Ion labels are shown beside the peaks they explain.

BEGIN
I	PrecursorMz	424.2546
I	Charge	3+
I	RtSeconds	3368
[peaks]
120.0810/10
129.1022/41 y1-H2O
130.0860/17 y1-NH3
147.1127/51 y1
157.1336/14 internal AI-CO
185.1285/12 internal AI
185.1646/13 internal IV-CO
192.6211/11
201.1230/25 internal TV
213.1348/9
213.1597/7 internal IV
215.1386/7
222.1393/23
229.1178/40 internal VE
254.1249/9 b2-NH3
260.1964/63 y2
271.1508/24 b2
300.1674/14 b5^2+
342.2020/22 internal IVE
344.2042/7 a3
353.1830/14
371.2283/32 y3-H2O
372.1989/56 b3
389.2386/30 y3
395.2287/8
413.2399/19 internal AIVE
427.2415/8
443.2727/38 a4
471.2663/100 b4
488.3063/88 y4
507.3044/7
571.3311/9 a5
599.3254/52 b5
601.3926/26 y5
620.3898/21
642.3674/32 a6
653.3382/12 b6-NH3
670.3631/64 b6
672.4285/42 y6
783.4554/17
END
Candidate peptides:
* NRTVQAIVELK 0.99
Formula: C55H99N17O17; Calculated monoisotopic mass: 1269.7405 Da; Mass error: +1.2 ppm; Backbone bonds with an ion: 9 of 10; Neutral mass: 1269.742 Da

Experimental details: Cleaved with trypsin. Measured on Orbitrap Exploris 480 (HCD).